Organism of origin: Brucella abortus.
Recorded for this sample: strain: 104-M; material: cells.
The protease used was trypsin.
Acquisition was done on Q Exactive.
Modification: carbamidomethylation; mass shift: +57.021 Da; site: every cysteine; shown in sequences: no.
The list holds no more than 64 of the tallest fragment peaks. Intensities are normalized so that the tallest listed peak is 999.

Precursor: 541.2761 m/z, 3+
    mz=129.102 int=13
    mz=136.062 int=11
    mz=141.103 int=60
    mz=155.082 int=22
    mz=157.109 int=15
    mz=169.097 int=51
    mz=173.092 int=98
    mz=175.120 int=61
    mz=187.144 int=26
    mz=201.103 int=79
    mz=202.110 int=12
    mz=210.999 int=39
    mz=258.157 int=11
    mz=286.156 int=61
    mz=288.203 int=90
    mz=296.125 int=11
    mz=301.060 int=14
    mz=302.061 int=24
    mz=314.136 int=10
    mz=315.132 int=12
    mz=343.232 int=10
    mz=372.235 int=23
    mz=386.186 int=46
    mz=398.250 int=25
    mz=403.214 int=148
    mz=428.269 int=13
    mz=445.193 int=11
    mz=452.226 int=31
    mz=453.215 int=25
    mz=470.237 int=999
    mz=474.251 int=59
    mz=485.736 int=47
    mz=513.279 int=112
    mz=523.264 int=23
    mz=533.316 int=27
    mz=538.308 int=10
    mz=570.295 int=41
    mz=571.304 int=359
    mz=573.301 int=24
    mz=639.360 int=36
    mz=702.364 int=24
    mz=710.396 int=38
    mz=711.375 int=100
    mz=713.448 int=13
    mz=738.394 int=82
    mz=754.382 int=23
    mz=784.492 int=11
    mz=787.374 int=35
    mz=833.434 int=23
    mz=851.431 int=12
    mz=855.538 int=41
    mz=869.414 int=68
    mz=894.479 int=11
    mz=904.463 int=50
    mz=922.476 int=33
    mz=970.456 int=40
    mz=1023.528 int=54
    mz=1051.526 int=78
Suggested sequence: AENVRPAPSEPAPMR 0.99
Mods: none
Monoisotopic mass: 1620.8042 Da
Error: +1.4 ppm
Intensity explained: 41%
Bond coverage: 10 of 14
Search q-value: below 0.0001
Protein's organism: Brucella abortus
Measured neutral mass: 1620.806 Da
Order not fixed by the main ion series: A1-E2, V4-R5, P6-A7, P13-M14
Annotation:
m/z 157.109: y_1-H2O
m/z 173.092: a_2
m/z 175.120: y_1
m/z 202.110: y_3^2
m/z 286.156: y_5^2
m/z 296.125: int PSE-H2O
m/z 314.136: int PSE
m/z 315.132: b_3
m/z 386.186: y_3-NH3
m/z 403.214: y_3
m/z 474.251: y_4
m/z 570.295: b_5
m/z 571.304: y_5
m/z 702.364: y_13-H2O^2
m/z 710.396: a_7
m/z 711.375: y_13^2
m/z 738.394: b_7
m/z 787.374: y_7
m/z 894.479: a_9
m/z 904.463: b_9-H2O
m/z 922.476: b_9
m/z 1023.528: a_10
m/z 1051.526: b_10